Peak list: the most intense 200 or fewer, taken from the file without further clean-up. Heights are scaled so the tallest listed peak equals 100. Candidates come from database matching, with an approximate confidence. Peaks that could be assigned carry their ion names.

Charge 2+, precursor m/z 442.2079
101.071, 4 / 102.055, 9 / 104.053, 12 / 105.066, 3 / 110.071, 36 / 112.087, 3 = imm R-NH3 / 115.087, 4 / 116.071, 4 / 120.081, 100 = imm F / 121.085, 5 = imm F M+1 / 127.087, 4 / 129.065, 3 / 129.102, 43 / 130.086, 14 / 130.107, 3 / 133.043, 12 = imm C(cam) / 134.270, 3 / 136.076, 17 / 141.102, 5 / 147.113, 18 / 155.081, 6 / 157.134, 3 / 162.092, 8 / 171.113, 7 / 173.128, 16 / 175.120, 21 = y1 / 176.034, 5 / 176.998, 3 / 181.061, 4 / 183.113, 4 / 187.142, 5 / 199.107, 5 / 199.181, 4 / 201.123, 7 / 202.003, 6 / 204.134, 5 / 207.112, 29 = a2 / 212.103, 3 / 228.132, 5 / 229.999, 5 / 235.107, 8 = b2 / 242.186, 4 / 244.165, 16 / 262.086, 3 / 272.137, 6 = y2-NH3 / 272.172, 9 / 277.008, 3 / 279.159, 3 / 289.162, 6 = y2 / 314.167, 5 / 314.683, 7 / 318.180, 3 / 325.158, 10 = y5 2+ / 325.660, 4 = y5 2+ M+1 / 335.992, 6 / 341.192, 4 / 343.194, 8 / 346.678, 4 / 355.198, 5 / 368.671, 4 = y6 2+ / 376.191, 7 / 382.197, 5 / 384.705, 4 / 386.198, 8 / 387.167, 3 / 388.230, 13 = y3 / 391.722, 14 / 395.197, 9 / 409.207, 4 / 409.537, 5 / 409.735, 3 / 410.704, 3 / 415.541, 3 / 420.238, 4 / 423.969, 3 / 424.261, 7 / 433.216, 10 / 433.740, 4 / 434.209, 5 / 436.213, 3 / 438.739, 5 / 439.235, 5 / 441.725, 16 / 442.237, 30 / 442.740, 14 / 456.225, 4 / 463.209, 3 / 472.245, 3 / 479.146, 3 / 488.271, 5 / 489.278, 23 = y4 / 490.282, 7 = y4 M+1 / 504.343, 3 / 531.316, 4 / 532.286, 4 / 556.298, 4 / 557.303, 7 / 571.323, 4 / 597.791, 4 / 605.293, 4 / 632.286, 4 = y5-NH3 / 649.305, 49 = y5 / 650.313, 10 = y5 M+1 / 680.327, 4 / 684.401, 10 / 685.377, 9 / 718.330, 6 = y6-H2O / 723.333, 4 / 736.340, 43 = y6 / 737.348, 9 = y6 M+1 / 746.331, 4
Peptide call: FSC(cam)TVNR
Certainty: very high
Modified residues: carbamidomethylation on C3 | Elemental formula: C36H58N12O12S | Share of listed intensity explained: 37% | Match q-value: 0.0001 | Protein match: AP-1 complex subunit gamma (Ap1g1, A0A8C2MXJ3) | Taxon: Cricetulus griseus | Precursor neutral mass: 882.401 Da | Residues whose order the peaks leave open: none

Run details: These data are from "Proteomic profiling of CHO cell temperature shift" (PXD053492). Sample from Cricetulus griseus. Conditions of this sample: strain: CHO-K1 (monoclonal antibody producing); material: cells; medium: SFM-II; treatment: 37 °C (no shift). Protease for the digest: trypsin. MS/MS on Orbitrap Eclipse, fragmentation by HCD.